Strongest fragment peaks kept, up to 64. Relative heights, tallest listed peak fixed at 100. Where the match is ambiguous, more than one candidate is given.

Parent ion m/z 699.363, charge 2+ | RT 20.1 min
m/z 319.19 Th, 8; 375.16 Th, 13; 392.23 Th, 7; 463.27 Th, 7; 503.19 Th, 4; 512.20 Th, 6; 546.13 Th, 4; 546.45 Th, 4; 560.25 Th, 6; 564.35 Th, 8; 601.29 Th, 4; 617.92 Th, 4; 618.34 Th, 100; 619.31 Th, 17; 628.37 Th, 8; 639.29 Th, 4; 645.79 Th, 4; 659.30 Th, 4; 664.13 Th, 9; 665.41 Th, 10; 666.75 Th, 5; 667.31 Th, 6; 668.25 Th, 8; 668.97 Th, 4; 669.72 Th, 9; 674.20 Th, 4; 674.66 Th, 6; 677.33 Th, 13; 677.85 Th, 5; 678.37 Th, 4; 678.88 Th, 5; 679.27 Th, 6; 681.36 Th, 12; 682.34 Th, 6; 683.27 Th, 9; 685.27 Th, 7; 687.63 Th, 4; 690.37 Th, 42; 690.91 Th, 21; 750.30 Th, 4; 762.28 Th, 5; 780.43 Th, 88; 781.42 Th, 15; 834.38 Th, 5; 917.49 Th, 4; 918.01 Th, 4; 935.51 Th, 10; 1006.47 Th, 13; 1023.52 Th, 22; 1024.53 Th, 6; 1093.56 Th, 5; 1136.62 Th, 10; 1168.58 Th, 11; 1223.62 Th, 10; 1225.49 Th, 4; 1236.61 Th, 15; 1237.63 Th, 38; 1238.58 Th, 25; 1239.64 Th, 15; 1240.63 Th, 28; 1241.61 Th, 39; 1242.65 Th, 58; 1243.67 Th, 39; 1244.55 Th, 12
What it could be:
  [TMTpro]-SATTDNEISR - near certain, 99%
Modifications: a TMTpro tag on the N-terminus | Formula: C50[13C]7H97N15[15N]2O23 | Calculated monoisotopic mass: 1396.7119 Da | Explained intensity: 44% | Source protein: Vezatin (VEZT, Q9HBM0) | Protein's organism: Homo sapiens | Observed mass: 1396.711 Da | Residues the ladder does not order: N6-E7
Peak assignments: 375.16 is y3, 392.23 is b1, 463.27 is b2, 546.45 is b3-H2O, 564.35 is b3, 601.29 is y5-NH3, 618.34 is y5, 619.31 is y5 M+1, 665.41 is b4, 690.37 is precursor-H2O 2+, 780.43 is b5, 781.42 is b5 M+1, 834.38 is y7, 917.49 is y8-H2O, 935.51 is y8, 1006.47 is y9, 1023.52 is b7, 1024.53 is b7 M+1, 1136.62 is b8, 1223.62 is b9

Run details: Sampled organism(s): Homo sapiens. Chemical proteomic (activity-based protein profiling) study of bicyclopyrrolidine acrylamide stereoprobes to find proteins they engage stereoselectively in human cancer cells, leading to a TRMT112 ligand that acts only in the METTL5 complex. These runs are fractions of one TMT multiplex from protein-directed ABPP in Ramos cells pretreated with non-alkyne competitors or DMSO and then with stereomatched alkyne probes. Sample conditions: strain: Ramos; material: cells; extract: streptavidin enrichment of probe-labelled proteins (protein-directed ABPP); method: TMT multiplex, MS3, Orbitrap; multiplexed conditions: DMSO or competitors FWG-1A, FWG-1B, FWG-2A, FWG-2B (50 µM, 3 h) followed by alkyne probes FWG-3A, FWG-3B, FWG-4A, FWG-4B (10 µM, 1 h); fraction: 03. The digesting enzyme was trypsin. Fragmentation = CID. Fragment tolerance: 0.5 m/z.